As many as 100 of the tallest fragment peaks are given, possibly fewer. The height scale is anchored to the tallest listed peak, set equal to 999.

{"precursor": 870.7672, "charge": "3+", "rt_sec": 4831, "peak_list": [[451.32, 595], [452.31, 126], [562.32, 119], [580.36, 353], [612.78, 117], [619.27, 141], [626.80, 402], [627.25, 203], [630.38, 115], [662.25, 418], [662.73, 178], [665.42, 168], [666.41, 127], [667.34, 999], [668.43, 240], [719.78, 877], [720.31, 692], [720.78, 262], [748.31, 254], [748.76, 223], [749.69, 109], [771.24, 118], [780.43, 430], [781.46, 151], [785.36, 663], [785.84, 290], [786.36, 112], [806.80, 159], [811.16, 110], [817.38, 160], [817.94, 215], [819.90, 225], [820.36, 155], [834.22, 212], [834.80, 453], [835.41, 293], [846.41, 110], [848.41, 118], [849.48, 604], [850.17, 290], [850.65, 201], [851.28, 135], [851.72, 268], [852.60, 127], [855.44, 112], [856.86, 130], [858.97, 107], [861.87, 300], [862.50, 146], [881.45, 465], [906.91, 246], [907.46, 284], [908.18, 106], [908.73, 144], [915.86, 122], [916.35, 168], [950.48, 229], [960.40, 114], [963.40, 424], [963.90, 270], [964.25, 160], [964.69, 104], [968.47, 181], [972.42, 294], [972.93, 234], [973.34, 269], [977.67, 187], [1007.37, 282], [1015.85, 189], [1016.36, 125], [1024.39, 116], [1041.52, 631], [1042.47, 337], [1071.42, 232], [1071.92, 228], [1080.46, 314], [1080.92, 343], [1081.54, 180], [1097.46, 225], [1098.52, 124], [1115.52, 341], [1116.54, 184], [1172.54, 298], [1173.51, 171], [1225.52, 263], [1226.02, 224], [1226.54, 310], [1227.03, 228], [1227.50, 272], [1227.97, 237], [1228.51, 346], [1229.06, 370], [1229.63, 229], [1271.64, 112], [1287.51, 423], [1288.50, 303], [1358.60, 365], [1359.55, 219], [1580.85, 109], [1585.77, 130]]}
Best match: (+304.21)-NAETFTFHADMC(+57.02)TLSEK(+304.21) (99%)
Formula: C101[13C]14H178N24[15N]4O36S2; Error: +1.8 ppm; Intensity explained: 47%; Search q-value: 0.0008; Cleavage: one end was not made by the enzyme; Order not fixed by the main ion series: N1-E3, F5-T6
Peak assignments:
- 451.32: y1
- 452.31: y1 iso1
- 562.32: y2-H2O
- 580.36: y2
- 619.27: b3
- 626.80: b8^2
- 662.25: b9^2
- 667.34: y3
- 668.43: y3 iso1
- 719.78: b10^2
- 720.31: b4
- 748.31: y10^2
- 780.43: y4
- 781.46: y4 iso1
- 785.36: b11^2
- 881.45: y5
- 916.35: b13^2
- 950.48: b6-H2O
- 963.40: b14-H2O^2
- 968.47: b6
- 972.42: b14^2
- 1015.85: b15^2
- 1041.52: y6
- 1042.47: y6 iso1
- 1080.92: b16^2
- 1115.52: b7
- 1116.54: b7 iso1
- 1172.54: y7
- 1173.51: y7 iso1
- 1287.51: y8
- 1288.50: y8 iso1
- 1358.60: y9
- 1359.55: y9 iso1

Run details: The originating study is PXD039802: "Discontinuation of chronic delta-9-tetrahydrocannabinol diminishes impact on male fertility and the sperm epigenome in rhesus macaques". The sample originates from Macaca mulatta. Sample conditions: run type: fraction series; material: seminal fluid; mixed conditions: pre-THC, moderate THC, heavy THC and post-discontinuation samples plus pooled reference. The digesting enzyme was trypsin. These spectra were measured on Orbitrap Fusion. Fragment tolerance: 0.5 m/z.